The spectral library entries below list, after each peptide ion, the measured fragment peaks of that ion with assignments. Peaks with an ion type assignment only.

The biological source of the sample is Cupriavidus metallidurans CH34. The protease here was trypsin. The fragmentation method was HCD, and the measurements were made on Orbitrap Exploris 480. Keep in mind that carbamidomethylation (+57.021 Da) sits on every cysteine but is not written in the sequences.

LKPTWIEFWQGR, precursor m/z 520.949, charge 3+
[158.092,20] = y1-17
[159.092,100] = immonium W
[175.120,42] = y1
[232.141,46] = y2
[242.185,17] = b2
[343.174,27] = y3-17
[360.200,53] = y3
[367.176,28] = PTW-18 internal
[385.188,28] = PTW internal
[546.274,89] = y4
[626.366,17] = b5
[693.345,97] = y5
[804.390,18] = y6-18
[822.392,85] = y6
Est. probability: 99%

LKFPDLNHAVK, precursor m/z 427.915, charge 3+
[147.113,59] = y1
[185.091,16] = PD-28 internal
[213.087,49] = PD internal
[242.186,36] = b2
[246.181,22] = y2
[323.146,15] = NHA internal
[389.254,23] = b3
[447.245,100] = y8^2
[454.278,25] = y4
[551.295,25] = y5-17
[568.323,18] = y5
[583.324,18] = b5-18
[648.307,41] = PDLNHA internal
[681.401,27] = y6
[796.435,50] = y7
[893.482,56] = y8
Est. probability: 99%

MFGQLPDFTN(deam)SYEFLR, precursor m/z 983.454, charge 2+
[175.118,38] = y1
[251.121,32] = a2
[279.116,29] = b2
[299.173,25] = GQL internal
[333.158,24] = FGQ internal
[336.134,14] = b3
[464.194,19] = b4
[577.283,18] = b5
[814.402,67] = y6
[929.445,33] = y7
[1177.560,29] = y9
[1389.631,100] = y11
Est. probability: 95%